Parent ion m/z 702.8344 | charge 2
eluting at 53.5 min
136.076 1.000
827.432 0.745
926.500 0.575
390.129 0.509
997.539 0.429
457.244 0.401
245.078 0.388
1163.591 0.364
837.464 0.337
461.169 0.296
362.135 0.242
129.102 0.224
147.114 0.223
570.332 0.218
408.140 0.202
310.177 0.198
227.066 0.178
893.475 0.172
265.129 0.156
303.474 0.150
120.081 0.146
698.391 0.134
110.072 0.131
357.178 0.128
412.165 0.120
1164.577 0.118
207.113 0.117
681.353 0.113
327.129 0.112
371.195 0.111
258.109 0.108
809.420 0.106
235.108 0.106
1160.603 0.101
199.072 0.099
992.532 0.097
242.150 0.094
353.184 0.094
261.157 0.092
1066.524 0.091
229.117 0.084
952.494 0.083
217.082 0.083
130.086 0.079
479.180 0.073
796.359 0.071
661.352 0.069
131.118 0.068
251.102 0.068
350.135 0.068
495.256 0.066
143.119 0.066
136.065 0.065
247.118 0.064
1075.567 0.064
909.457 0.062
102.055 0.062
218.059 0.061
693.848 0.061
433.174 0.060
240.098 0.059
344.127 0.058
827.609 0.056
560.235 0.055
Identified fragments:
y1 147.114
y2 310.177
y3 457.244
y4 570.332
y5 698.391
y6 827.432
y7 926.500
y8 997.539
y9 1160.603
b2 245.078
b3 408.140
b4 479.180
y1-H2O 129.102
y1-NH3 130.086
y6-H2O 809.420
b2-H2O 227.066
b3-H2O 390.129
b4-H2O 461.169
b5-H2O 560.235
a1 102.055
a2 217.082
int YA-CO 207.113
int VE 229.117
int YA 235.108
int EQ-H2O 240.098
int QI 242.150
int EQ 258.109
int DYA 350.135
int EQI-H2O 353.184
int VEQ 357.178
int EQI 371.195
immonium F 120.081
immonium Y 136.076
Likeliest peptide: EDYAVEQIFYK (0.90)
Mods: none; Molecular formula: C66H93N13O21; Calculated mass: 1403.6609 Da; Share of listed intensity explained: 68%; Bond coverage: 9 of 10; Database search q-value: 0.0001; Measured neutral mass: 1403.654 Da; Residues the ladder does not order: E1-D2

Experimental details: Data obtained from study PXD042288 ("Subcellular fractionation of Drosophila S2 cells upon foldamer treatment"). Source organism: Drosophila melanogaster. Protease used: trypsin. Instrument and fragmentation method: Q Exactive HF, HCD.